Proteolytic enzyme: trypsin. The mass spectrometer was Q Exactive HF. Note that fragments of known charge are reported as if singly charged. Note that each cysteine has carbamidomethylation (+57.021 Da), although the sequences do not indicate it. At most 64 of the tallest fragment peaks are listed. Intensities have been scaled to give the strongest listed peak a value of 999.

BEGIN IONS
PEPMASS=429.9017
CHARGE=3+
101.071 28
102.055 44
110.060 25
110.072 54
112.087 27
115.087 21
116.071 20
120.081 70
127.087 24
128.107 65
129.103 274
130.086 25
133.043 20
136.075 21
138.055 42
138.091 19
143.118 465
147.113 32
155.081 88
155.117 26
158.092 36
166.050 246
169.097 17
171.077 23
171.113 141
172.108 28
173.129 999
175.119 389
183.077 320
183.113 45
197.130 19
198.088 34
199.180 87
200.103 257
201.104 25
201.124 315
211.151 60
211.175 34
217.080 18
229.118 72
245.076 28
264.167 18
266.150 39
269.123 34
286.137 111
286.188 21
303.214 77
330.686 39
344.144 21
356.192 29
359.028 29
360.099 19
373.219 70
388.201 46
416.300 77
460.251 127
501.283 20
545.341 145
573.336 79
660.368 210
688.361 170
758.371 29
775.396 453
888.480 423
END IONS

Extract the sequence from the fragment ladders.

With m/z 429.9017 and charge 3+, the precursor has a neutral mass of 1286.683 Da.

y ladder (C-terminus first), start = water + proton (19.018):
y1 175.119: +156.101 = R
y2 303.214: +128.095 = K
y3 416.300: +113.086 = L/I
y4 545.341: +129.041 = E
y5 660.368: +115.027 = D
y6 775.396: +115.028 = D
y7 888.480: +113.084 = L/I
Beyond the last y ion, up to the whole peptide (MH+): 399.21 = residues not identified by this step

From these steps alone: [399.21 Da]LDDELKR. Any L could be I.

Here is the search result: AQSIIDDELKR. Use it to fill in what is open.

The gap of 399.21 is AQSI, calculated 399.212.
Whole peptide: calculated 1286.683 Da, measured 1286.683.

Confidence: near certain, 99%
Identified fragments:
  775.396 y_6
  888.480 y_7
  175.119 y_1
  183.077 b_2-NH3
  200.103 b_2
  660.368 y_5
  545.341 y_4
  303.214 y_2
  416.300 y_3
  388.201 y_6++
  102.055 immonium E
  330.686 y_5++
  158.092 y_1-NH3
  269.123 b_3-H2O
  758.371 y_6-NH3
  172.108 a_2
  101.071 immonium Q
  112.087 immonium R-NH3
  344.144 int. IDD
  286.188 y_2-NH3
  501.283 y_8++
  264.167 y_4-H2O++